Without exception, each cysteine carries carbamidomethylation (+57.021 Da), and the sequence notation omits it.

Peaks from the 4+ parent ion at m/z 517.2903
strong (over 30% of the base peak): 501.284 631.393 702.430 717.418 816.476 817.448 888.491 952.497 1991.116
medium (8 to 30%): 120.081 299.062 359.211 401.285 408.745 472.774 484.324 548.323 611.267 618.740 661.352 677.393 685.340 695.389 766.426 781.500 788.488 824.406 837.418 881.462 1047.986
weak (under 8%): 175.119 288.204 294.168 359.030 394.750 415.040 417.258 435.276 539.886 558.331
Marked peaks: 175.119 y1 +R; 288.204 y2 +L; 401.285 y3 +L; 548.323 y4 +M[+15.9949]; 695.389 y5 +F; 766.426 y6 +A; 881.462 y7 +D; 952.497 y8 +A; 294.168 b2 +HR; 717.418 b7; 359.211 b7²⁺; 816.476 b8 +V; 408.745 b8²⁺; 472.774 b9²⁺ +Q; 501.284 b10²⁺ +G; 484.324 y4-CH4SO; 631.393 y5-CH4SO; 702.430 y6-CH4SO; 888.491 y8-CH4SO; 788.488 a8; 120.081 F immonium
Peptide call: HRPVGLGVQGLADAFM[+15.9949]LLR
Conf.: almost certain
Mass error: +3.2 ppm; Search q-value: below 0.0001; Neutral mass: 2065.132 Da; Residues the ladder does not order: H1-R2, P3-G7

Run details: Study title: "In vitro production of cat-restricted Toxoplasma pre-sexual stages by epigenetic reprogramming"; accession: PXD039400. Organisms in this study: Homo sapiens and Toxoplasma gondii RH. Sample details: strain: RH AP2XII-1 mAID / AP2XI-2 mAID; material: infected human foreskin fibroblast cells; genotype: AP2XII-1 and AP2XI-2 conditional double knockdown (auxin-inducible degron); treatment: indole-3-acetic acid (AP2 depletion); time: 48 h; medium: DMEM with 10% fetal bovine serum. Cleavage enzyme: trypsin. Instrument of acquisition: Q Exactive HF.